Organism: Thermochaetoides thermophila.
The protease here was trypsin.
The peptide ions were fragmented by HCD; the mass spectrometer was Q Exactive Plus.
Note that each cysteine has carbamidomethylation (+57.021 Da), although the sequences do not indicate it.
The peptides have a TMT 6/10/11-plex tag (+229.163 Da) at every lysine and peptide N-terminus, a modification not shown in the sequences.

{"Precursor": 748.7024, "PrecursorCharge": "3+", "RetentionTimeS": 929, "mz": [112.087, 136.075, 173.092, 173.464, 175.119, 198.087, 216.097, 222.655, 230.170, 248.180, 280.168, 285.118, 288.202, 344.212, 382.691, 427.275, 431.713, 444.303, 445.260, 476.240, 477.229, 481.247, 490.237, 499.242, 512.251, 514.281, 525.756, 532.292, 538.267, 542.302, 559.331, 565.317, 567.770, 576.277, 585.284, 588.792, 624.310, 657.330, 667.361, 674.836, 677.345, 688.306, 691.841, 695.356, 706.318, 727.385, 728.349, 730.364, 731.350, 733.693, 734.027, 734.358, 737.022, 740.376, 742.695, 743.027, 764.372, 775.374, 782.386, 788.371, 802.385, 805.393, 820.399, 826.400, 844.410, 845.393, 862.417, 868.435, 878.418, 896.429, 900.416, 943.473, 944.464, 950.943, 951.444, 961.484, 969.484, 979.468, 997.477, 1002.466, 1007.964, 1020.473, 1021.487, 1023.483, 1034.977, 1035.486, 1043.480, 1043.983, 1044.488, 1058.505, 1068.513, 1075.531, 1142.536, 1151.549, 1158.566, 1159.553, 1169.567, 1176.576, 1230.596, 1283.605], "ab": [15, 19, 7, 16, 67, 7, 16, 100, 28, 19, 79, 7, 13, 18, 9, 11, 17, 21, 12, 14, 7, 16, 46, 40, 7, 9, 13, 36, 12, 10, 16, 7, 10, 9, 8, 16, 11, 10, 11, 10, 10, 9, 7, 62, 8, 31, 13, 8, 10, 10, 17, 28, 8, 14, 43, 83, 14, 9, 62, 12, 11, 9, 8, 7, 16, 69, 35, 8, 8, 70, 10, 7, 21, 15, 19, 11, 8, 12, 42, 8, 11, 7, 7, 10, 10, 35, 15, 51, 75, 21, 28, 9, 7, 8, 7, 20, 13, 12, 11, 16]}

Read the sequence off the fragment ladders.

The precursor, m/z 748.7024 with charge state 3+, has neutral mass 2243.085 Da.

The y ladder begins at 19.018 (water plus a proton) and is read from the C-terminus:
y1 175.119: +156.101 = R
y3 444.303: +269.184 = a gap, perhaps L/I + R
y4 559.331: +115.028 = D
y6 805.393: +246.062 = a gap, perhaps D + M
y7 862.417: +57.024 = G
y8 961.484: +99.067 = V
y9 1075.531: +114.047 = N
y10 1176.576: +101.045 = T
Spacing between the final y ion and MH+: 1067.52 = a gap (residues unknown)

b series, read from the N-terminus, starting from a proton (1.007):
b1 344.212: +343.205 = N with the terminal +229.16
b2 445.260: +101.048 = T
b3 532.292: +87.032 = S
b4 695.356: +163.064 = Y
b5 782.386: +87.030 = S
b6 896.429: +114.043 = N
b7 997.477: +101.048 = T
b8 1068.513: +71.036 = A
b9 1169.567: +101.054 = T
b10 1283.605: +114.038 = N

Together the steps give NTSYSNTATNVG{246.062}D{269.184}R, with each open stretch written as its mass.

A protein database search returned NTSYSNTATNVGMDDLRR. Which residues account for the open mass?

MD accounts for the 246.062 gap (calc. 246.067).
LR accounts for the 269.184 gap (calc. 269.185).
Its calculated mass is 2243.080 Da, and the precursor gives 2243.085.

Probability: 99%
Annotation: y3++ at 222.66, p-NH3+++ at 743.03, y4++ at 280.17, b6+ at 896.43, y7-NH3+ at 845.39, y1+ at 175.12, b5+ at 782.39, b4+ at 695.36, p-H2O+++ at 742.70, b7+ at 997.48, b3+ at 532.29, b17++ at 1035.49, y7+ at 862.42, whole tag at 230.17, b8+ at 1068.51, y9-NH3+ at 1058.51, y8-NH3+ at 944.46, y3+ at 444.30, y10-NH3+ at 1159.55, y17++ M+1 at 951.44, immonium Y at 136.08, b1+ at 344.21, y7++ at 431.71, y4+ at 559.33, y7-H2O+ at 844.41, y10++ at 588.79, b10+ at 1283.61, NT internal at 216.10, y8++ at 481.25, y17++ at 950.94, immonium R-NH3 at 112.09, b5-H2O+ at 764.37, b9+ at 1169.57, y9++ at 538.27, y6-NH3+ at 788.37, y10+ at 1176.58, b2+ at 445.26, b7-H2O+ at 979.47, y3-NH3+ at 427.28, a4+ at 667.36, y11++ at 624.31, y11-NH3+ at 1230.60, y8+ at 961.48, y4-NH3+ at 542.30, y12++ at 674.84, y5-NH3+ at 657.33, y16++ at 900.42, b4-H2O+ at 677.35, b3-H2O+ at 514.28, y14++ at 775.37, y6+ at 805.39, y9+ at 1075.53, a7+ at 969.48, b9-H2O+ at 1151.55, a6+ at 868.44, b6-H2O+ at 878.42, TA internal at 173.09, y10-H2O+ at 1158.57, y8-H2O+ at 943.47, NT-H2O internal at 198.09